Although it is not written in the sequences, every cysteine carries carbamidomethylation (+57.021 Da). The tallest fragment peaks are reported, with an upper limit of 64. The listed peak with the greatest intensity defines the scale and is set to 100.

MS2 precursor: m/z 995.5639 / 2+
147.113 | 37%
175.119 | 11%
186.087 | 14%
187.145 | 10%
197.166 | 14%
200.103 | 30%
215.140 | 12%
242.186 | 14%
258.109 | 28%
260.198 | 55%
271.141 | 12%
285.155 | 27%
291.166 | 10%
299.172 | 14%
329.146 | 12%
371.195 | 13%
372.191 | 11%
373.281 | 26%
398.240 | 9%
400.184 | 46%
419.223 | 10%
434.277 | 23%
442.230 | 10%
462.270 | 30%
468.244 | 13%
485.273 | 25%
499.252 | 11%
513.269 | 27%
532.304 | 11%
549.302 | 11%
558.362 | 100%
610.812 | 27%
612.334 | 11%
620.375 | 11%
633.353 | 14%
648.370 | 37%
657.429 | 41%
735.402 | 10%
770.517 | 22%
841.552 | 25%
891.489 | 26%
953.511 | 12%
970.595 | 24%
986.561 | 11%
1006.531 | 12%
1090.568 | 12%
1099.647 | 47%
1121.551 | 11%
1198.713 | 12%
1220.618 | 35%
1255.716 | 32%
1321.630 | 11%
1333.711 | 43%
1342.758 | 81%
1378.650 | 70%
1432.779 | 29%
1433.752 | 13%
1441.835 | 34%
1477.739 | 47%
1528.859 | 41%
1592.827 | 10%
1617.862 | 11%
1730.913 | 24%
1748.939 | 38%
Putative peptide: KIGYSVSGVEEALVGQILK (prob. 99%)
Modifications: none | Chemical formula: C90H152N22O28 | Calculated monoisotopic mass: 1989.1146 Da | Matched intensity: 65% | Backbone bonds with an ion: 15 of 18 | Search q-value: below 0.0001 | Taxon: Paracoccus denitrificans | Precursor neutral mass: 1989.113 Da | Stretches of unproven order: K1-I2, G3-Y4, G15-Q16
Peaks accounted for:
* 147.113 = y1
* 186.087 = int(GQ)
* 242.186 = b2
* 260.198 = y2
* 285.155 = int(VGQ)
* 299.172 = int(GQI)
* 373.281 = y3
* 398.240 = int(LVGQ)
* 434.277 = a4
* 462.270 = b4
* 549.302 = b5
* 558.362 = y5
* 610.812 = b12^2
* 620.375 = a6
* 648.370 = b6
* 657.429 = y6
* 735.402 = b7
* 770.517 = y7
* 841.552 = y8
* 891.489 = b9
* 970.595 = y9
* 986.561 = prec-H2O^2
* 1099.647 = y10
* 1198.713 = y11
* 1220.618 = b12
* 1255.716 = y12
* 1333.711 = b13
* 1342.758 = y13
* 1432.779 = b14
* 1441.835 = y14
* 1528.859 = y15
* 1617.862 = b16
* 1730.913 = b17
* 1748.939 = y17

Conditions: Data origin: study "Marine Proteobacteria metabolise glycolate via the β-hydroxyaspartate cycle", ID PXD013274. Source organism: Paracoccus denitrificans PD1222. Sample details: strain: PD1222; material: cells; time: mid-exponential phase; extract: SDS lysate, tryptic peptides (SP3). Proteins were cut into peptides with trypsin. Instrument | Q Exactive.